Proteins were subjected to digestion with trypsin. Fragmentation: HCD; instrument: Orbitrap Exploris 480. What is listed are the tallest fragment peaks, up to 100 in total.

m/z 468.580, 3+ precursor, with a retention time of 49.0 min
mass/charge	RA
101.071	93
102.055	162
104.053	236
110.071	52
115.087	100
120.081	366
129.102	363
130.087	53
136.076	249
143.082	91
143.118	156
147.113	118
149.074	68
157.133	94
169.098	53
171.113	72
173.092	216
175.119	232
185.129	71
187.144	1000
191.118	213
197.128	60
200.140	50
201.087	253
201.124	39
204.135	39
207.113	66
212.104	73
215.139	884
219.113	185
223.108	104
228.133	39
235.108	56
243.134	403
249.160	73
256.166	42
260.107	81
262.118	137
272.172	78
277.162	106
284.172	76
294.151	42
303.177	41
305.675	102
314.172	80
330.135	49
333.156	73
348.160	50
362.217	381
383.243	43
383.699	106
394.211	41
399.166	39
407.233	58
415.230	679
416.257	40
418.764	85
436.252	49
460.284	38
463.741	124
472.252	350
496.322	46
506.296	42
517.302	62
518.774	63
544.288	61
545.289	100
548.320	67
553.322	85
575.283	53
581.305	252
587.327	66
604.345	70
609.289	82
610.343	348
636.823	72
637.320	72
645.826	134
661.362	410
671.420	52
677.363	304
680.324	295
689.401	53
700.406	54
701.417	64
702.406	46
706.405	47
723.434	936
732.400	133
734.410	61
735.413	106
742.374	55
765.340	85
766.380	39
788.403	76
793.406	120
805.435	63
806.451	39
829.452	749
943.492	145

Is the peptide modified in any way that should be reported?
No, there is none to report.

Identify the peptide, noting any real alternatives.
LEAFNPAGSVKDR
Chance of being right: 99%
Other contenders: none in contention

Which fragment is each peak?
y1: 175.119
y5: 604.345
y6: 661.362
y7: 732.400
y8: 829.452
y8++: 415.230
y9: 943.492
y9++: 472.252
y11++: 581.305
y12++: 645.826
b2: 243.134
b3: 314.172
b5: 575.283
y9-NH3++: 463.741
y12-H2O++: 636.823
a2: 215.139
internal-AFN: 333.156
imm E: 102.055
imm F: 120.081
y12-H2O++ iso1: 637.320

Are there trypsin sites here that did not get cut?
n = 1; after K11.

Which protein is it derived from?
Cysteine synthase (BT_1852, Q8A6M5, Bacteroides thetaiotaomicron), residues 38 to 50 (shared; other genes: 5).

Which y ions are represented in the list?
y1, y5, y6, y7, y8, y9, y11 and y12.

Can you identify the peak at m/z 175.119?
m/z 175.119: y1, the last residue (R), charge 1+.